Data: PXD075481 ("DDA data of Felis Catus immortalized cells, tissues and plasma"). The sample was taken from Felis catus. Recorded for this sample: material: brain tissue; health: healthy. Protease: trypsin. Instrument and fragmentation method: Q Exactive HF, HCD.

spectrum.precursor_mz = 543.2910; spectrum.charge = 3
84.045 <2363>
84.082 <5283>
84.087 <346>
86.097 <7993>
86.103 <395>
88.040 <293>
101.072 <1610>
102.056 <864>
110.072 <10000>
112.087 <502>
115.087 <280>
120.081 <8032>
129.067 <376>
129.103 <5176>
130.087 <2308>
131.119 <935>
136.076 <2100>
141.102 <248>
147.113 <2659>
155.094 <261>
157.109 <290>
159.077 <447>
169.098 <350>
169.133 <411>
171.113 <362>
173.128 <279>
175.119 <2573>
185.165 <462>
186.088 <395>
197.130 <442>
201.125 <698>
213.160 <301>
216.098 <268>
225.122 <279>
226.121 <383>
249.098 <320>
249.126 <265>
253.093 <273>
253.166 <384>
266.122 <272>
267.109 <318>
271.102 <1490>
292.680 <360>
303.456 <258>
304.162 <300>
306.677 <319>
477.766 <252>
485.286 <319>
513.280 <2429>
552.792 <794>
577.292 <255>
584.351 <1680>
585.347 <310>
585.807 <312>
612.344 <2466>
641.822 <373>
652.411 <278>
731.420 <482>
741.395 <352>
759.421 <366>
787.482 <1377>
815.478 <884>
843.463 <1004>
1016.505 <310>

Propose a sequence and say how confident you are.
LRENVFQEHQSLK
Posterior probability: 0.99

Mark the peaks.
| m/z | ion |
|---|---|
| 84.045 | Imm-E-H2O |
| 84.082 | Imm-K-NH3 |
| 86.097 | Imm-L/I |
| 101.072 | Imm-Q |
| 102.056 | Imm-E |
| 110.072 | Imm-H |
| 112.087 | Imm-R-NH3 |
| 120.081 | Imm-F |
| 129.103 | y1-H2O |
| 130.087 | y1-NH3 |
| 147.113 | y1 |
| 173.128 | SL-CO internal |
| 201.125 | SL internal |
| 216.098 | QS internal |
| 249.098 | EH-H2O internal |
| 253.166 | b2-NH3 |
| 267.109 | EH internal |
| 306.677 | b5++ |
| 485.286 | a4 |
| 513.280 | b4 |
| 577.292 | b9++ |
| 584.351 | a5 |
| 612.344 | b5 |
| 731.420 | a6 |
| 741.395 | y6 |
| 759.421 | b6 |
| 1016.505 | b8 |

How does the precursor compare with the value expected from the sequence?
The calculated m/z equals 543.2899; accordingly, the error equals +2.1 ppm.

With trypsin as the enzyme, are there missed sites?
1, located after R2.

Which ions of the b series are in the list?
b4, b5, b6, b8 and b9.

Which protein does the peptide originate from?
SH3 domain-containing protein (CTTN, A0ABI8AHJ4), residues 58 to 70.